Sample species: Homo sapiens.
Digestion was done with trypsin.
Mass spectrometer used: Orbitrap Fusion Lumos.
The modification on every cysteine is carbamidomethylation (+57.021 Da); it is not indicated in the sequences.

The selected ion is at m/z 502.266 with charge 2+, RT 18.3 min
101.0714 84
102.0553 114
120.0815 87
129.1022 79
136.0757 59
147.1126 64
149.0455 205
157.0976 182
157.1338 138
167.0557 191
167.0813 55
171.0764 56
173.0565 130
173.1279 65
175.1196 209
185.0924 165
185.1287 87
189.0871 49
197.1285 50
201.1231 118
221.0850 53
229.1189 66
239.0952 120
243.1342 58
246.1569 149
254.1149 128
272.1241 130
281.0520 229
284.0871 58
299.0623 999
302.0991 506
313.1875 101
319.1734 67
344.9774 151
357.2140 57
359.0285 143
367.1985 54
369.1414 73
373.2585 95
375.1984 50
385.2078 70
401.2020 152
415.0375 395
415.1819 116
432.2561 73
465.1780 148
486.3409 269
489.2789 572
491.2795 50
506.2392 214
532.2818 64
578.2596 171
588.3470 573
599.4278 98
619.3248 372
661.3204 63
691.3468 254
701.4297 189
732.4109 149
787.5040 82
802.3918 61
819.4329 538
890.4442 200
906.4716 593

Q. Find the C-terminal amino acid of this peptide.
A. Arginine (R).

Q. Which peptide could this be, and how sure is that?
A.
* PSSILMEAR	0.99

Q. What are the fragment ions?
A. 175.1196 y1, 246.1569 y2, 375.1984 y3, 506.2392 y4, 619.3248 y5, 732.4109 y6, 819.4329 y7, 906.4716 y8, 185.0924 b2, 272.1241 b3, 385.2078 b4, 167.0813 b2-H2O, 254.1149 b3-H2O, 367.1985 b4-H2O, 157.0976 a2, 357.2140 a4, 102.0553 immonium E

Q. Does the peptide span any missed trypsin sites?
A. None were missed.